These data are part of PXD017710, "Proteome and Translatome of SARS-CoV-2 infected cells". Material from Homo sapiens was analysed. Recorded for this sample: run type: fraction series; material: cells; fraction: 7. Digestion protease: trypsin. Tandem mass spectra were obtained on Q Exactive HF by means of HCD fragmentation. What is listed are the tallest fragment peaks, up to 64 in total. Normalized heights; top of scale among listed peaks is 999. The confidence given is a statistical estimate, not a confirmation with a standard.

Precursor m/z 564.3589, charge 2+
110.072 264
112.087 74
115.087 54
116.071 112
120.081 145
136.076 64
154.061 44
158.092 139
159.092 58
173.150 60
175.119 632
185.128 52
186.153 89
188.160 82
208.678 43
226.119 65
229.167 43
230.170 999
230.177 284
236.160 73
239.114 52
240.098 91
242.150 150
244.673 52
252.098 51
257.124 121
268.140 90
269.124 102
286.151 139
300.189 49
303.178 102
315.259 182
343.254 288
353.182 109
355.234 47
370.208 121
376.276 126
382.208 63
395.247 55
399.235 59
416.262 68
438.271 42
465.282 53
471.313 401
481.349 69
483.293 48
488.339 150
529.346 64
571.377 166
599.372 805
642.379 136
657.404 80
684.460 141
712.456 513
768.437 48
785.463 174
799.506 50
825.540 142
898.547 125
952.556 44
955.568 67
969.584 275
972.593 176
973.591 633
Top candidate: [TMT6plex]-LQQLLQR [low, 50%]; [TMT6plex]-LQQILQR [low, 50%]
Measured neutral mass: 1126.703 Da
Fragment assignments, taking the likeliest candidate: 112.087 (R-NH3 immonium); 158.092 (y1-NH3); 175.119 (y1); 230.170 (intact tag); 242.150 (int QL); 257.124 (int QQ); 286.151 (y2-NH3); 303.178 (y2); 315.259 (a1); 343.254 (b1); 355.234 (int QLL); 370.208 (int QQL); 399.235 (y3-NH3); 416.262 (y3); 471.313 (b2); 483.293 (int QQLL); 529.346 (y4); 571.377 (a3); 599.372 (b3); 657.404 (y5); 684.460 (a4); 712.456 (b4); 768.437 (y6-NH3); 785.463 (y6); 825.540 (b5)